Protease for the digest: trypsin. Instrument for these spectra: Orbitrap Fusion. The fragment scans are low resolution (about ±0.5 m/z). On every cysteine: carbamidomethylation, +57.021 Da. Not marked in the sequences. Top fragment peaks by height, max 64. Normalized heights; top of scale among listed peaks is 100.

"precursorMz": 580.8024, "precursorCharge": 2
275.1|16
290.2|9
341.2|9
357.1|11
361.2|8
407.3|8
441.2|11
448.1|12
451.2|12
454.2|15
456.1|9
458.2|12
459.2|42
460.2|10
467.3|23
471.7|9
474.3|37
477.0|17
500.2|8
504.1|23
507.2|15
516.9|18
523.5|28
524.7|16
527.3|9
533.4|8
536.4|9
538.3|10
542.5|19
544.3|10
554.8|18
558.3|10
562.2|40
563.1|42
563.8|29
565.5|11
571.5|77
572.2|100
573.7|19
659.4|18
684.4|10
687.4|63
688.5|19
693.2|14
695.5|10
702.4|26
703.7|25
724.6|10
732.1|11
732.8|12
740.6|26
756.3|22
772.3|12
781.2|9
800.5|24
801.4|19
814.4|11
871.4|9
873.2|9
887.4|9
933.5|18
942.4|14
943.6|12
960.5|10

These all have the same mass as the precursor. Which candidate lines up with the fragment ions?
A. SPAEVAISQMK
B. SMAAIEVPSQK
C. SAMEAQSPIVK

SMAAIEVPSQK, listed as B. Matched b and y ions: 1 for A, 12 for B and 3 for C.

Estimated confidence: 99%
Marked peaks:
572.2 prec-H2O²⁺
687.4 y6
459.2 y4
474.3 b5
702.4 b7
800.5 y7
688.5 y6 isotope
275.1 y2
942.4 y9
558.3 y5
460.2 y4 isotope
684.4 b7-H2O
290.2 b3
361.2 b4